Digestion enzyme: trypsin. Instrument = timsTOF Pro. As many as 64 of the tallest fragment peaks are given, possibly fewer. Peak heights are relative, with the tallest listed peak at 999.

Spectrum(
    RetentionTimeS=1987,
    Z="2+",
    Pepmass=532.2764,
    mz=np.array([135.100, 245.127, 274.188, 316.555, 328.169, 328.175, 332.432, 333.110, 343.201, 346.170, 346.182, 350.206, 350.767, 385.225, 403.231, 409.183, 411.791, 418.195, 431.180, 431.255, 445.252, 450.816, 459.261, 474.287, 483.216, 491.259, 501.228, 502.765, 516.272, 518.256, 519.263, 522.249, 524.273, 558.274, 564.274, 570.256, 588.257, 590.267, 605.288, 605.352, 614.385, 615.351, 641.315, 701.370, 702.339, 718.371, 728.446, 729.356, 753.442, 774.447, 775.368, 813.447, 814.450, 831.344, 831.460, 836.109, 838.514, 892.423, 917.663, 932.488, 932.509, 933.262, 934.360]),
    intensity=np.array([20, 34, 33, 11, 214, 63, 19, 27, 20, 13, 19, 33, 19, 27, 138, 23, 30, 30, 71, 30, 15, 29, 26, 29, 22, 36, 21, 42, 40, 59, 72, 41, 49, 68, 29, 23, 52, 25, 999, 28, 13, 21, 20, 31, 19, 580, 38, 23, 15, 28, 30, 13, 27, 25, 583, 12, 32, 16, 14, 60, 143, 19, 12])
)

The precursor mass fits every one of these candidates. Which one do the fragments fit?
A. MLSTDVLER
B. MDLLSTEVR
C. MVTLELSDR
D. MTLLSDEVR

Pick D, MTLLSDEVR. Per candidate, the matched b and y ions number 1 for A, 3 for B, 2 for C and 9 for D.

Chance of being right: 99%
Annotation:
274.188: y2
328.169: b3-H2O
346.182: b3
385.225: y3-H2O
403.231: y3
431.180: int SDEV
459.261: b4
501.228: y4-NH3
518.256: y4
588.257: y5-NH3
605.288: y5
718.371: y6
813.447: y7-H2O
831.460: y7
932.509: y8